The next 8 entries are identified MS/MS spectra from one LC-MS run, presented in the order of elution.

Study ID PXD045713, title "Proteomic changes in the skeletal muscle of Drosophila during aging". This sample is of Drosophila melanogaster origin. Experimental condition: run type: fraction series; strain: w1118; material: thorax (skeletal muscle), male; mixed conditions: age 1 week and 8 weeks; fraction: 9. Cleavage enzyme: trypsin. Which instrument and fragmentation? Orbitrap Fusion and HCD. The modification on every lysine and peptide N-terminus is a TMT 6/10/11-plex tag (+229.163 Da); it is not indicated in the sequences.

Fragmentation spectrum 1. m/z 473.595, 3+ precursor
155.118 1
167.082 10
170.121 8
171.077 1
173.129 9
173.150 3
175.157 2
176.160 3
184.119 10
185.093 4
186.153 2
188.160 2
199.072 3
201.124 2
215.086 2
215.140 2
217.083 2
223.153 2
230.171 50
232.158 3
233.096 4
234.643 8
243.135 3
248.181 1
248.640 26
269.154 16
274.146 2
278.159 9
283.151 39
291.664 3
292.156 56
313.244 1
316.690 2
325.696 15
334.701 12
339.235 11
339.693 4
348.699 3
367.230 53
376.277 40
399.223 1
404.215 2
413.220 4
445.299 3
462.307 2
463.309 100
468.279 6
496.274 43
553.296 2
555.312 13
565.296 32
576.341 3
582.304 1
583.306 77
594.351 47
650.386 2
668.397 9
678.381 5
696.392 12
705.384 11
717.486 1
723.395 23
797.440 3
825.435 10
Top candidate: HESIEMSK
Est. probability: 99%
Chemical formula: C55[13C]8H105N13[15N]2O19S; Explained intensity: 85%; Backbone bonds with an ion: 7 of 7; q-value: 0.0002
Peak labels: 376.277 y1, 463.309 y2, 232.158 y2^2+, 594.351 y3, 723.395 y4, 367.230 b1, 184.119 b1^2+, 496.274 b2, 248.640 b2^2+, 583.306 b3, 292.156 b3^2+, 696.392 b4, 348.699 b4^2+, 825.435 b5, 413.220 b5^2+, 445.299 y2-18, 223.153 y2-18^2+, 576.341 y3-18, 705.384 y4-18, 565.296 b3-18, 283.151 b3-18^2+, 678.381 b4-18, 339.693 b4-18^2+, 404.215 b5-18^2+, 339.235 a1, 468.279 a2, 555.312 a3, 668.397 a4, 797.440 a5, 173.129 int(SI-28), 199.072 int(ES-18), 201.124 int(SI), 215.140 int(IE-28), 217.083 int(ES), 243.135 int(IE), 230.171 tag ion

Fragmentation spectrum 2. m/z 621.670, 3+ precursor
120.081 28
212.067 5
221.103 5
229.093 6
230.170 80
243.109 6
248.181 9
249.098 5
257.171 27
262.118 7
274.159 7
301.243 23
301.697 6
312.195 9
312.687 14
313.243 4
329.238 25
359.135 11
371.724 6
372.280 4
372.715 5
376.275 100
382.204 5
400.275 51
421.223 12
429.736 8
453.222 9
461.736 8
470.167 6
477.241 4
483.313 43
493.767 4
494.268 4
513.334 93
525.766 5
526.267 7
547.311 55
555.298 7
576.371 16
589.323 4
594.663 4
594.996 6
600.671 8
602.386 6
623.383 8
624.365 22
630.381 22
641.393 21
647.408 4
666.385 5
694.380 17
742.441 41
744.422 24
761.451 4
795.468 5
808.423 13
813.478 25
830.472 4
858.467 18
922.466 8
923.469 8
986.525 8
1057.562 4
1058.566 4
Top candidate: VAM[Oxidation]FNNQATQHK
Est. probability: 99%
Chemical formula: C75[13C]8H133N21[15N]2O23S; Explained intensity: 80%; Backbone bonds with an ion: 11 of 11; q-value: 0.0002
Peak labels: 376.275 y1, 513.334 y2, 257.171 y2^2+, 641.393 y3, 742.441 y4, 371.724 y4^2+, 813.478 y5, 329.238 b1, 400.275 b2, 547.311 b3, 694.380 b4, 808.423 b5, 922.466 b6, 623.383 y3-18, 624.365 y3-17, 312.687 y3-17^2+, 795.468 y5-18, 483.313 b3-64, 630.381 b4-64, 744.422 b5-64, 858.467 b6-64, 986.525 b7-64, 1057.562 b8-64, 301.243 a1, 372.280 a2, 666.385 a4, 229.093 int(NN), 243.109 int(NQ), 262.118 int(FN), 120.081 imm(F), 230.170 tag ion, 923.469 b6 isotope, 1058.566 b8-64 isotope

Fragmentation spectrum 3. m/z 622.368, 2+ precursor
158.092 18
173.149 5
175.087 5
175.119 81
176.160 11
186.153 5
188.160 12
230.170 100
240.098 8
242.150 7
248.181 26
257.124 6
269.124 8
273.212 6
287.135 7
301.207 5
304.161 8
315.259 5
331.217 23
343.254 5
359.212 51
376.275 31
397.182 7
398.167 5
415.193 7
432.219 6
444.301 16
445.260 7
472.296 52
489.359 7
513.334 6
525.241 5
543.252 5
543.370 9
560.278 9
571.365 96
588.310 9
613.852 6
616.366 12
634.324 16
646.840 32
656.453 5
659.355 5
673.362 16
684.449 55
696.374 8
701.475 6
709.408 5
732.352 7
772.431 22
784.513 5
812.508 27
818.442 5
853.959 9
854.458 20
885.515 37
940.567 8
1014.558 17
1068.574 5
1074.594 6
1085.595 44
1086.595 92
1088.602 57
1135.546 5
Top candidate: EIVIQQER
Est. probability: 90%
Chemical formula: C51[13C]4H95N14[15N]O17; Explained intensity: 56%; Backbone bonds with an ion: 7 of 7; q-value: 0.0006
Peak labels: 175.119 y1, 304.161 y2, 432.219 y3, 560.278 y4, 673.362 y5, 772.431 y6, 885.515 y7, 359.212 b1, 472.296 b2, 571.365 b3, 684.449 b4, 812.508 b5, 940.567 b6, 158.092 y1-17, 287.135 y2-17, 415.193 y3-17, 543.252 y4-17, 331.217 a1, 444.301 a2, 543.370 a3, 656.453 a4, 784.513 a5, 613.852 precursor-17^2+, 242.150 int(IQ), 257.124 int(QQ), 230.170 tag ion

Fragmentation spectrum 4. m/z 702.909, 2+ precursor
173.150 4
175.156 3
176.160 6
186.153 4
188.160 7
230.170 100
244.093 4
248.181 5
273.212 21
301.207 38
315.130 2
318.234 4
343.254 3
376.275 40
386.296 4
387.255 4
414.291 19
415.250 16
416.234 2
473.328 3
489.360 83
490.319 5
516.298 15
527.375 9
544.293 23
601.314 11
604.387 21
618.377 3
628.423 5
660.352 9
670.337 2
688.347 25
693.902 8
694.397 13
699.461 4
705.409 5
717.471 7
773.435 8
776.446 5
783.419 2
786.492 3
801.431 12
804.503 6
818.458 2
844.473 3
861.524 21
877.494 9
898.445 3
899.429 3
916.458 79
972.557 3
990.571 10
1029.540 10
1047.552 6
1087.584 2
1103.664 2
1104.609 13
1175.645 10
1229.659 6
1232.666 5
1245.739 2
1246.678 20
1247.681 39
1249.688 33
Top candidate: ANEGSIDLK
Est. probability: 99%
Chemical formula: C55[13C]8H107N13[15N]2O20; Explained intensity: 73%; Backbone bonds with an ion: 8 of 8; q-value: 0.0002
Peak labels: 376.275 y1, 489.360 y2, 604.387 y3, 717.471 y4, 804.503 y5, 861.524 y6, 990.571 y7, 1104.609 y8, 301.207 b1, 415.250 b2, 544.293 b3, 601.314 b4, 688.347 b5, 801.431 b6, 916.458 b7, 1029.540 b8, 699.461 y4-18, 786.492 y5-18, 972.557 y7-18, 1087.584 y8-17, 670.337 b5-18, 783.419 b6-18, 898.445 b7-18, 899.429 b7-17, 273.212 a1, 387.255 a2, 516.298 a3, 660.352 a5, 773.435 a6, 693.902 precursor-18^2+, 694.397 precursor-17^2+, 244.093 int(NE), 230.170 tag ion

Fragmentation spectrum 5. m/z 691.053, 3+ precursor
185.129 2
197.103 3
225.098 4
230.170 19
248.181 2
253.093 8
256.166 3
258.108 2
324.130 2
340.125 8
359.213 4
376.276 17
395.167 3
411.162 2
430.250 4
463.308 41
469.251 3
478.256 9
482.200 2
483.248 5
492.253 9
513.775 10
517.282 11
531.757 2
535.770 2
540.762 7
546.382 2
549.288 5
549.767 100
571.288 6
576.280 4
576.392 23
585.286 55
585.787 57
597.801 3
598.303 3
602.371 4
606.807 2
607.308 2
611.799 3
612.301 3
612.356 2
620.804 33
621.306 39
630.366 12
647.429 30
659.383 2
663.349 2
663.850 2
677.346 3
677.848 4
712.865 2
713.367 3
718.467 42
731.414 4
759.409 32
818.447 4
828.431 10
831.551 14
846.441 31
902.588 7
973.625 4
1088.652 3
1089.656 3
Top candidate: EASLESHDAAIAAISK
Est. probability: 99%
Chemical formula: C84[13C]8H153N21[15N]2O30; Explained intensity: 92%; Backbone bonds with an ion: 15 of 15; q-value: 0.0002
Peak labels: 376.276 y1, 463.308 y2, 576.392 y3, 647.429 y4, 718.467 y5, 831.551 y6, 902.588 y7, 973.625 y8, 1088.652 y9, 359.213 b1, 430.250 b2, 517.282 b3, 630.366 b4, 759.409 b5, 846.441 b6, 492.253 b7^2+, 549.767 b8^2+, 585.286 b9^2+, 620.804 b10^2+, 677.346 b11^2+, 712.865 b12^2+, 612.356 b4-18, 828.431 b6-18, 483.248 b7-18^2+, 540.762 b8-18^2+, 576.280 b9-18^2+, 611.799 b10-18^2+, 602.371 a4, 731.414 a5, 818.447 a6, 185.129 int(AI), 197.103 int(SH-28), 225.098 int(SH), 253.093 int(HD), 256.166 int(AAI), 258.108 int(DAA), 324.130 int(HDA), 340.125 int(SHD), 395.167 int(HDAA), 411.162 int(SHDA), 230.170 tag ion, 585.787 b9^2+ isotope, 612.301 b10-18^2+ isotope, 621.306 b10^2+ isotope, 677.848 b11^2+ isotope, 1089.656 y9 isotope

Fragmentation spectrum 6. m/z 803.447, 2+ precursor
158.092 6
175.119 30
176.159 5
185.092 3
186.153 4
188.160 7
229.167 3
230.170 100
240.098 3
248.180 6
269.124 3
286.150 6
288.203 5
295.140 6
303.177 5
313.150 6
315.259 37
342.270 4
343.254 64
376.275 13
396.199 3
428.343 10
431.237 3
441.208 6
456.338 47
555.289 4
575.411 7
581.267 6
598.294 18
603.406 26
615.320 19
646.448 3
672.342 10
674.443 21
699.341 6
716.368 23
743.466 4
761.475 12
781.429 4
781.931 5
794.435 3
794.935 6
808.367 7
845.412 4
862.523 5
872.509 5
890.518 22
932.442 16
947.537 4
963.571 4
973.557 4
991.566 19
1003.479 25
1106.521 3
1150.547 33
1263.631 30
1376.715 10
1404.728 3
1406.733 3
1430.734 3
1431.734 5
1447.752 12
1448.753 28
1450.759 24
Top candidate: LLFASETPSQQR
Est. probability: 99%
Chemical formula: C68[13C]4H117N18[15N]O22; Explained intensity: 78%; Backbone bonds with an ion: 10 of 11; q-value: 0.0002
Peak labels: 175.119 y1, 303.177 y2, 431.237 y3, 615.320 y5, 716.368 y6, 845.412 y7, 932.442 y8, 1003.479 y9, 1150.547 y10, 1263.631 y11, 343.254 b1, 456.338 b2, 603.406 b3, 674.443 b4, 761.475 b5, 890.518 b6, 991.566 b7, 158.092 y1-17, 286.150 y2-17, 598.294 y5-17, 699.341 y6-17, 743.466 b5-18, 872.509 b6-18, 973.557 b7-18, 315.259 a1, 428.343 a2, 575.411 a3, 646.448 a4, 862.523 a6, 963.571 a7, 794.435 precursor-18^2+, 794.935 precursor-17^2+, 185.092 int(PS), 295.140 int(PSQ-18), 313.150 int(PSQ), 441.208 int(PSQQ), 230.170 tag ion

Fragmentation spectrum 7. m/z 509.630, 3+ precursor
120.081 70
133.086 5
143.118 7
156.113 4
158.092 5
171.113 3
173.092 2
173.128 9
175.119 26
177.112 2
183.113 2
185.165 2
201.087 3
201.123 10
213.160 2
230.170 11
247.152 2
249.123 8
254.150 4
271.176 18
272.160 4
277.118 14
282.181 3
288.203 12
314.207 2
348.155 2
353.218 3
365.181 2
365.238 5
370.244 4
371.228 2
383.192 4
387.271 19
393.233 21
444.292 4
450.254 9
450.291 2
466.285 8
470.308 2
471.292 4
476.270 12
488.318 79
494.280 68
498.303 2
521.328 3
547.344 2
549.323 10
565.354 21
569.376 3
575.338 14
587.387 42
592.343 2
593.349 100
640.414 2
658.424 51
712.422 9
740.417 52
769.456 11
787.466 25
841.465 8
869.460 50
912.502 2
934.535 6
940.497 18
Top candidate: YTVFEAVTVLR
Est. probability: 99%
Chemical formula: C69[13C]4H116N15[15N]O19; Explained intensity: 94%; Backbone bonds with an ion: 10 of 10; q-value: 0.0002
Peak labels: 175.119 y1, 288.203 y2, 387.271 y3, 488.318 y4, 587.387 y5, 658.424 y6, 787.466 y7, 934.535 y8, 393.233 b1, 494.280 b2, 593.349 b3, 740.417 b4, 869.460 b5, 940.497 b6, 158.092 y1-17, 271.176 y2-17, 370.244 y3-17, 470.308 y4-18, 471.292 y4-17, 569.376 y5-18, 640.414 y6-18, 769.456 y7-18, 476.270 b2-18, 575.338 b3-18, 365.238 a1, 466.285 a2, 565.354 a3, 712.422 a4, 841.465 a5, 912.502 a6, 143.118 int(AV-28), 171.113 int(AV), 173.092 int(EA-28), 173.128 int(TV-28), 183.113 int(TV-18), 185.165 int(VL-28), 201.087 int(EA), 201.123 int(TV), 213.160 int(VL), 249.123 int(FE-28), 254.150 int(AVT-18), 272.160 int(AVT), 277.118 int(FE), 314.207 int(TVL), 348.155 int(FEA), 371.228 int(AVTV), 120.081 imm(F), 230.170 tag ion

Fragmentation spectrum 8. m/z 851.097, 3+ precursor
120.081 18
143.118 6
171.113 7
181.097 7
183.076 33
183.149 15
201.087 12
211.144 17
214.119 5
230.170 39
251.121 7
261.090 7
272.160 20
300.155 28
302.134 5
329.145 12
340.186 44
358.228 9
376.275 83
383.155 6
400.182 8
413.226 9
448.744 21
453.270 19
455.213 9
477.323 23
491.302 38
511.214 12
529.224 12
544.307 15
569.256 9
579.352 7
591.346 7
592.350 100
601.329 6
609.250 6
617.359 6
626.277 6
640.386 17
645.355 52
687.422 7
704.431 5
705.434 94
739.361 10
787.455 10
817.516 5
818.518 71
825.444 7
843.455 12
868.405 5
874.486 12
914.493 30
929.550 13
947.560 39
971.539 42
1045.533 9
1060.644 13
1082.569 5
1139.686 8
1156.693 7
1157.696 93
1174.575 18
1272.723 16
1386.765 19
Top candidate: GAWTPTAMEFMQPSFYTK
Est. probability: 99%
Chemical formula: C113[13C]8H177N23[15N]2O31S2; Explained intensity: 33%; Backbone bonds with an ion: 13 of 17; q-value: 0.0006
Peak labels: 376.275 y1, 477.323 y2, 640.386 y3, 787.455 y4, 874.486 y5, 971.539 y6, 358.228 b2, 544.307 b3, 645.355 b4, 843.455 b6, 914.493 b7, 1045.533 b8, 1174.575 b9, 1082.569 y7-17, 825.444 b6-18, 617.359 a4, 300.155 int(TPT), 120.081 imm(F), 230.170 tag ion